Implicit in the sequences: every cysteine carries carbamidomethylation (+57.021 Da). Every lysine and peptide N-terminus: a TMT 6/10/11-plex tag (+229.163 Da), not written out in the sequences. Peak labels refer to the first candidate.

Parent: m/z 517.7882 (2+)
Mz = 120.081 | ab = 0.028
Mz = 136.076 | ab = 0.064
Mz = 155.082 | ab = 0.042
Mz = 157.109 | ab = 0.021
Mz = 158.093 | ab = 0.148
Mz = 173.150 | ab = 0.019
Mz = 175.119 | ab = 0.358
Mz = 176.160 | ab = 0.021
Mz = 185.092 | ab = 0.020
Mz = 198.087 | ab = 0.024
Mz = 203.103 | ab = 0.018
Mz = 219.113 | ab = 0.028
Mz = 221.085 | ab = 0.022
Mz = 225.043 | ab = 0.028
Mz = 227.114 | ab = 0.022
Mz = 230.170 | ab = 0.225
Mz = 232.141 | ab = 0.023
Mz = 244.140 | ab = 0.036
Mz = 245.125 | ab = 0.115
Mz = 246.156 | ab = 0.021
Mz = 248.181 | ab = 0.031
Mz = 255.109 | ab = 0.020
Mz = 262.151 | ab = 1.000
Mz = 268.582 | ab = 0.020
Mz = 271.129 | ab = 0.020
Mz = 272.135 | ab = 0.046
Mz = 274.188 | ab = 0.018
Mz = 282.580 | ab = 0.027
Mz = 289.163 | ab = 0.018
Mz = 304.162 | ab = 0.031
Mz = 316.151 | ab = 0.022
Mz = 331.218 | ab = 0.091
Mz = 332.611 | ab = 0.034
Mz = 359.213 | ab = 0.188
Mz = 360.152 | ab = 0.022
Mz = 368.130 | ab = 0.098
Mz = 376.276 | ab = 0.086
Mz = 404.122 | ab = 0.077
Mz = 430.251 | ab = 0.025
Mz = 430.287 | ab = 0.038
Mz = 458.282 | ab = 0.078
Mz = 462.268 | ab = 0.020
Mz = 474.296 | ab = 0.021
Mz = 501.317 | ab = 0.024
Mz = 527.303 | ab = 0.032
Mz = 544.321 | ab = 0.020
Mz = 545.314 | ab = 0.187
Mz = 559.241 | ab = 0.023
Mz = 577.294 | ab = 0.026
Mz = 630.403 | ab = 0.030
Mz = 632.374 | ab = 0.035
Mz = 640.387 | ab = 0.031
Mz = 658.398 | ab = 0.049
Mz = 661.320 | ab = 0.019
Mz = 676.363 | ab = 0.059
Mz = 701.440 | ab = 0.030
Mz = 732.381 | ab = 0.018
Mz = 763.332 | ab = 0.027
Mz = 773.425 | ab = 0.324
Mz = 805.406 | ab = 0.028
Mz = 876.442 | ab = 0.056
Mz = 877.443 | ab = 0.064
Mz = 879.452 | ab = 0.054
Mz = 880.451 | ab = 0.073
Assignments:
- 175.119: y1
- 262.151: y2
- 577.294: y5
- 676.363: y6
- 359.213: b1
- 458.282: b2
- 545.314: b3
- 658.398: b4
- 773.425: b5
- 157.109: y1-H2O
- 158.093: y1-NH3
- 244.140: y2-H2O
- 245.125: y2-NH3
- 360.152: y3-NH3
- 527.303: b3-H2O
- 640.387: b4-H2O
- 331.218: a1
- 430.287: a2
- 630.403: a4
- 316.151: int. SLD
- 230.170: whole tag
Possible identities:
* EVSLDSR | 0.99
Elemental formula: C40[13C]4H76N11[15N]O16
Precursor error: +1.1 ppm
Explained intensity: 68%
Bonds covered: 6 of 6
Measured neutral mass: 1033.562 Da
Stretches of unproven order: none

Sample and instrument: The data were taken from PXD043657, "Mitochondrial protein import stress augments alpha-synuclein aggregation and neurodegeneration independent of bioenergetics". Sample source (organism): Mus musculus. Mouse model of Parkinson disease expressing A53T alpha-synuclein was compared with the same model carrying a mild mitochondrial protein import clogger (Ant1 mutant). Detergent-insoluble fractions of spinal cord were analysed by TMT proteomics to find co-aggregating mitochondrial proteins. Digested with trypsin. The instrument in this experiment was Orbitrap Fusion Lumos.